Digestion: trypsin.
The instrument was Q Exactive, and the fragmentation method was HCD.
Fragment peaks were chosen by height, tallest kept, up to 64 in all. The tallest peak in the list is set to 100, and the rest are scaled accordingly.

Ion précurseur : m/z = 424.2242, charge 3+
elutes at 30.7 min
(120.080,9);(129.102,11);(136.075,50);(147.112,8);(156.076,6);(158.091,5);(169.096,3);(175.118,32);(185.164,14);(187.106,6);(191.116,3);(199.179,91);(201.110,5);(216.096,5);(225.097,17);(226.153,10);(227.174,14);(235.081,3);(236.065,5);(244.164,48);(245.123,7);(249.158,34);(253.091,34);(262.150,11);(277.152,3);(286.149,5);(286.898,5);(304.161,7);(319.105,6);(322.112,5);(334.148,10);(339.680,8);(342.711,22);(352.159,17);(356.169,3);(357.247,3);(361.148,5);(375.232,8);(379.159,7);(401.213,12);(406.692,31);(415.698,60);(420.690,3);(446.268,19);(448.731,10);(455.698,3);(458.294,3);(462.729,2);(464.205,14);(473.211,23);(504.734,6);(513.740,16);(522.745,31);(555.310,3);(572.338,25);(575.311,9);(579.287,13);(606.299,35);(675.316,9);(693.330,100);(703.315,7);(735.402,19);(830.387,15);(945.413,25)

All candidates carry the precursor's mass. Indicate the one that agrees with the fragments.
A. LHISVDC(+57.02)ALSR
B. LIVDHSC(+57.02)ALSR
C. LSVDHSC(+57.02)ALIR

B. Matched ions (b and y): 6 for A, 13 for B and 2 for C.

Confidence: 0.99
Ion assignments: y_1 = 175.118 | y_2 = 262.150 | y_3 = 375.232 | y_4 = 446.268 | y_5 = 606.299 | y_6 = 693.330 | y_7 = 830.387 | y_7^2 = 415.698 | y_8 = 945.413 | y_8^2 = 473.211 | y_9^2 = 522.745 | y_10^2 = 579.287 | b_2 = 227.174 | y_1-NH3 = 158.091 | y_2-NH3 = 245.123 | y_6-H2O = 675.316 | y_7-H2O^2 = 406.692 | y_8-H2O^2 = 464.205 | y_9-H2O^2 = 513.740 | a_2 = 199.179 | int(HS) = 225.097 | int(DH) = 253.091 | int(SC(+57.02)A) = 319.105 | int(VDH) = 352.159